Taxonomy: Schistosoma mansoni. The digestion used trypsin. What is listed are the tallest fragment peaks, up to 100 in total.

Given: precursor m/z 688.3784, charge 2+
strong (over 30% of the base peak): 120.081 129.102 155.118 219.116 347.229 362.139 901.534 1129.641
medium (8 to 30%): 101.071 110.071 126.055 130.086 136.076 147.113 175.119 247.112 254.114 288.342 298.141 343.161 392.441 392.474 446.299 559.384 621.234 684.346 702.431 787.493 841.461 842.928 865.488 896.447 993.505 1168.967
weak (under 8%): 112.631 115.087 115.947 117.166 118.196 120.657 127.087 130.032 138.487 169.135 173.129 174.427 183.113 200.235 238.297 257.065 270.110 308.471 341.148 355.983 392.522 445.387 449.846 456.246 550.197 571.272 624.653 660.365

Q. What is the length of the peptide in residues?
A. Peptide length = 12 residues.

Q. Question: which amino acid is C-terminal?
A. That is lysine (K).

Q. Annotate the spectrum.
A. y1 +K (147.11), y3 +SL (347.23), y4 +V (446.30), y5 +L (559.38), y7 +DL (787.49), y8 +N (901.53), y10 +DI (1129.64), b2 +M(ox)V (247.11), b3 +D (362.14), y1-H2O (129.10), y1-NH3 (130.09), b2-CH4SO (183.11), b3-CH4SO (298.14), a2 (219.12), internal DIN (343.16), internal INDL (456.25)

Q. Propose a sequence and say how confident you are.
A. M(ox)VDINDLLVSLK - very high

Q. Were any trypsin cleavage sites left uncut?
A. The peptide contains none.

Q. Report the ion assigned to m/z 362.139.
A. Ion: b3. m/z: 362.139. Corresponds to the first 3 residues (MVD), charge 1+.